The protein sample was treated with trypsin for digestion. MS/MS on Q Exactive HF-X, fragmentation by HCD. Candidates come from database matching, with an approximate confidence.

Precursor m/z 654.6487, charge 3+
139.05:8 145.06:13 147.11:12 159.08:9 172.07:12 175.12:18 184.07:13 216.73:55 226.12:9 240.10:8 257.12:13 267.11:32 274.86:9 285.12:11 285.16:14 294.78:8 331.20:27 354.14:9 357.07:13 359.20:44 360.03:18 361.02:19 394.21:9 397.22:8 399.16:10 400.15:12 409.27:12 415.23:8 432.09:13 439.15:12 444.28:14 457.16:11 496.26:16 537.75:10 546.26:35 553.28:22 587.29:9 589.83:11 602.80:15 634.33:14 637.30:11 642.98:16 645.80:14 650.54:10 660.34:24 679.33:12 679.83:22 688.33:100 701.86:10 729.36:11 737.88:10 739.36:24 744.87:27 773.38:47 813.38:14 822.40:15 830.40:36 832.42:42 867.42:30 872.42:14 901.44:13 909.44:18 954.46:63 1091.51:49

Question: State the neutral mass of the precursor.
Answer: Result 1960.924 Da; calc: (m/z − 1.00728) × 3.

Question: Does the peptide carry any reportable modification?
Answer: No, none.

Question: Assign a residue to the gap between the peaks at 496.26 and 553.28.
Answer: With a residue mass of 57.02, glycine (G) matches the gap of 57.02.

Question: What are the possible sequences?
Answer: GSGTNGIGNIHSGAWGHPSR
Reliability: 99%
Close rivals: none close

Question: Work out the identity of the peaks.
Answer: {"175.12": "y(1)+", "359.20": "y(3)+", "496.26": "y(4)+", "553.28": "y(5)+", "739.36": "y(6)+", "867.42": "y(8)+", "954.46": "y(9)+", "1091.51": "y(10)+", "546.26": "y(10)++", "602.80": "y(11)++", "688.33": "y(13)++", "744.87": "y(14)++", "773.38": "y(15)++", "830.40": "y(16)++", "909.44": "y(18)++", "145.06": "b(2)+", "537.75": "y(10)-NH3++", "679.33": "y(13)-H2O++", "679.83": "y(13)-NH3++", "872.42": "y(17)-NH3++", "184.07": "b(3)-H2O+", "285.12": "b(4)-H2O+", "399.16": "b(5)-H2O+", "400.15": "b(5)-NH3+", "457.16": "b(6)-NH3+", "159.08": "internal GT", "172.07": "internal NG", "285.16": "internal NGI"}

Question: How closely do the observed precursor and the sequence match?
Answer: Compared with the calculated m/z (654.6490), the error amounts to -0.5 ppm.

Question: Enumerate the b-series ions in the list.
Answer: b2.

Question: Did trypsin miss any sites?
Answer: It has none.